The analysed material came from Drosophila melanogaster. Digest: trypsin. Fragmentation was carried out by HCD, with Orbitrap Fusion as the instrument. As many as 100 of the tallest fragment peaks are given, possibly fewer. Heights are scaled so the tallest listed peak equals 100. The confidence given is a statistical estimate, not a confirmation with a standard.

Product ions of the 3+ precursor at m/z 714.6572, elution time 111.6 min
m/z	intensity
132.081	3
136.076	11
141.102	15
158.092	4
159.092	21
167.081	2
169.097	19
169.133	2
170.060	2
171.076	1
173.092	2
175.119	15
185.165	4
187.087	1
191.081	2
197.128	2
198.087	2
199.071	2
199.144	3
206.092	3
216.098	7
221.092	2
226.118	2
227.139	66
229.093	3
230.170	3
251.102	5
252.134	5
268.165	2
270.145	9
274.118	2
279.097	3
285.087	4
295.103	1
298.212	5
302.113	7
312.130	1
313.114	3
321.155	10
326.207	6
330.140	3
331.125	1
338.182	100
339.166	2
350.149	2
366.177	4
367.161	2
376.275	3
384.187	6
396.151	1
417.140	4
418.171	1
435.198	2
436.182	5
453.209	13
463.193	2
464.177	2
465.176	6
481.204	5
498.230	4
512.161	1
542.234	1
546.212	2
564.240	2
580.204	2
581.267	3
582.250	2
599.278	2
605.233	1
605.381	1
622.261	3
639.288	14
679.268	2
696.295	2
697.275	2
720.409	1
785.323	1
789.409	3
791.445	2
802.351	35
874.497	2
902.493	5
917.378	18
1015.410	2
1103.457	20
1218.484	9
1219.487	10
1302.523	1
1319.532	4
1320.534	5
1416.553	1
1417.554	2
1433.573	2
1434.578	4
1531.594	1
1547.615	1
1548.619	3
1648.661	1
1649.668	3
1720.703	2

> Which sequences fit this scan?
[Acetyl]-ALVPATNNTDWDYWDYR 0.99

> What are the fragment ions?
338.182: y2; 227.139: b2; 802.351: y5; 159.092: W immonium; 1103.457: y7; 169.097: internal PA; 917.378: y6; 141.102: internal PA-28; 175.119: y1; 639.288: y4; 453.209: y3; 136.076: Y immonium; 1219.487: y8 isotope; 321.155: y2-17; 270.145: internal PAT; 1218.484: y8; 302.113: internal DW; 216.098: internal TN; 384.187: internal PATN; 465.176: internal WDY; 326.207: b3; 1320.534: y9 isotope; 251.102: internal DY-28; 436.182: y3-17; 252.134: internal PAT-18; 298.212: a3; 498.230: internal PATNN; 1434.578: y10 isotope; 1319.532: y9; 158.092: y1-17; 417.140: internal DWD; 313.114: internal NTD-18; 229.093: internal NN; 330.140: internal TNN; 622.261: y4-17; 199.144: a2; 1649.668: y12 isotope; 279.097: internal DY; 1433.573: y10; 435.198: y3-18; 580.204: internal DWDY; 274.118: internal DW-28; 268.165: internal VPA; 198.087: internal TN-18; 197.128: internal VP; 1417.554: y10-17 isotope; 173.092: internal AT; 350.149: internal YW; 599.278: internal PATNNT; 169.133: internal VP-28; 312.130: internal TNN-18; 331.125: internal NTD; 1416.553: y10-17; 1547.615: y11; 1648.661: y12; 785.323: y5-17

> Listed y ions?
y1, y2, y3, y4, y5, y6, y7, y8, y9, y10, y11 and y12.

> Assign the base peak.
m/z 338.182 is due to y2, that is, the last 2 residues (YR), charge 1+.

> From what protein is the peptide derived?
CG7409 (Dmel\CG7409, Q9VSA9), residues 2 to 18.